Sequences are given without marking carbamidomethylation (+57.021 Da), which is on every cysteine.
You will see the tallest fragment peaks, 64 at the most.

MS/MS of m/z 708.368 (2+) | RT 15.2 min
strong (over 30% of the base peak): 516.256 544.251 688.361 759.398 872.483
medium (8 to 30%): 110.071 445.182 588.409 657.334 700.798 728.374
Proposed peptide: GYSHVLAPATTNGK
P(correct): 90%
PTMs: none | Elemental formula: C62H98N18O20 | Intensity explained: 89% | Cleavages seen: 4 of 13 | Order taken from the database: G1-H4, P8-K14
Fragment annotation: 110.07 -> imm(H), 445.18 -> b(4), 516.26 -> a(5), 544.25 -> b(5), 657.33 -> b(6), 688.36 -> y(7), 728.37 -> b(7), 759.40 -> y(8), 872.48 -> y(9)

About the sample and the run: Metaproteomic analysis of biological traces recovered from historical garments to identify proteins from humans, microbes and other organisms. Thirteen textile samples were analysed. The protease used was trypsin. The spectra were recorded on Orbitrap Astral.